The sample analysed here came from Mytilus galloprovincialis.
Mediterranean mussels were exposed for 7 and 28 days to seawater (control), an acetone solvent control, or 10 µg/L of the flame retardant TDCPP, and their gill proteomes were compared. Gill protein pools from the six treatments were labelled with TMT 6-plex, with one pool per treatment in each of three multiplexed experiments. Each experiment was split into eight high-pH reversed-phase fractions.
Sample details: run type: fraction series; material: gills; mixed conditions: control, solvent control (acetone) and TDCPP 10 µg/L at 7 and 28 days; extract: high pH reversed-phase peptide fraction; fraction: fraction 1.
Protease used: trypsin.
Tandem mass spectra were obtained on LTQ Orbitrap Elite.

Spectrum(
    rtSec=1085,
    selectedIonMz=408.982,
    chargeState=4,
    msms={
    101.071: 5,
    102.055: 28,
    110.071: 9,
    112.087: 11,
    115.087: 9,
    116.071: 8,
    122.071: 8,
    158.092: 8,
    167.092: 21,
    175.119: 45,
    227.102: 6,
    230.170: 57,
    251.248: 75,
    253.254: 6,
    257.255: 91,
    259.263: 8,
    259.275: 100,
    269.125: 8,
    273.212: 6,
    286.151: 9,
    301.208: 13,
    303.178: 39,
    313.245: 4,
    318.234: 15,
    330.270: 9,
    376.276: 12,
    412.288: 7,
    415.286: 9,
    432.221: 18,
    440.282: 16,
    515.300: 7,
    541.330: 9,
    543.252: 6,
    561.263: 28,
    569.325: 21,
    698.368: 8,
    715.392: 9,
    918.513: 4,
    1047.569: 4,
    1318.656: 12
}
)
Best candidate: [TMT6plex]-AREEK[TMT6plex]EEQR
Confidence: 99%
Molecular formula: C62[13C]8H119N19[15N]2O23
Matched intensity: 44%
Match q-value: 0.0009
Source protein: Pre-mRNA-processing factor 40 (MGAL_10B036282, A0A8B6FH30)
Organism: Mytilus galloprovincialis
Residues whose order the peaks leave open: R2-E3
Fragment annotation: 175.119 (y1) | 303.178 (y2) | 432.221 (y3) | 561.263 (y4) | 918.513 (y5) | 1047.569 (y6) | 301.208 (b1) | 715.392 (b4) | 158.092 (y1-NH3) | 286.151 (y2-NH3) | 543.252 (y4-H2O) | 440.282 (b2-NH3) | 569.325 (b3-NH3) | 698.368 (b4-NH3) | 273.212 (a1) | 101.071 (Q immonium) | 102.055 (E immonium) | 112.087 (R-NH3 immonium) | 230.170 (tag ion)